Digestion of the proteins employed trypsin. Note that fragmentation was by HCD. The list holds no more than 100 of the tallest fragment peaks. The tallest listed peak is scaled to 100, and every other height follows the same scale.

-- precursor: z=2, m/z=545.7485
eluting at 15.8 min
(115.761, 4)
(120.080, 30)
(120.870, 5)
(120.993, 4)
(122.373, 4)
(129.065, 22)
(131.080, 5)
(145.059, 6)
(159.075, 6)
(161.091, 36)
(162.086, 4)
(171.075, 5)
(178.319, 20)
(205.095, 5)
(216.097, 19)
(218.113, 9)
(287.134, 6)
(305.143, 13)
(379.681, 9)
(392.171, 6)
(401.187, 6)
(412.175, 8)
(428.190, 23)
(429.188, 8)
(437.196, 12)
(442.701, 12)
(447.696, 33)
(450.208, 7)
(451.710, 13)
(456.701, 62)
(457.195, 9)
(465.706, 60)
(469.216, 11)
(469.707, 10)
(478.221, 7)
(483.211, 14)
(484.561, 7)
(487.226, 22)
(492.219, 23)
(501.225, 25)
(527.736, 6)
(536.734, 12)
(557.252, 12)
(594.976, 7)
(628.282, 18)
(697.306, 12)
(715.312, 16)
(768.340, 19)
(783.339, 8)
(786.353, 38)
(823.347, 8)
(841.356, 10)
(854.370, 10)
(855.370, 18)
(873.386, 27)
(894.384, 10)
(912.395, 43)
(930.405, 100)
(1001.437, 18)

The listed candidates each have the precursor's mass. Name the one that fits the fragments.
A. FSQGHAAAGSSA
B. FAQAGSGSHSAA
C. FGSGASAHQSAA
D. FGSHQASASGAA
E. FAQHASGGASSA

D fits best. How many b and y ions match? 5 for A, 5 for B, 7 for C, 15 for D and 3 for E.

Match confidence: 99%
Ions assigned: 120.080 = immonium F, 129.065 = internal GA, 131.080 = internal AS-CO, 145.059 = internal GS, 159.075 = internal AS, 161.091 = y2, 205.095 = b2, 216.097 = internal ASG, 218.113 = y3, 287.134 = y4-H2O, 305.143 = y4, 428.190 = b9-H2O^2, 429.188 = b4, 437.196 = b9^2, 456.701 = b10-H2O^2, 457.195 = b10-NH3^2, 465.706 = b10^2, 492.219 = b11-H2O^2, 501.225 = b11^2, 536.734 = prec-H2O^2, 557.252 = b5, 628.282 = b6, 697.306 = b7-H2O, 715.312 = b7, 768.340 = b8-H2O, 786.353 = b8, 855.370 = b9-H2O, 873.386 = b9, 912.395 = b10-H2O, 930.405 = b10, 1001.437 = b11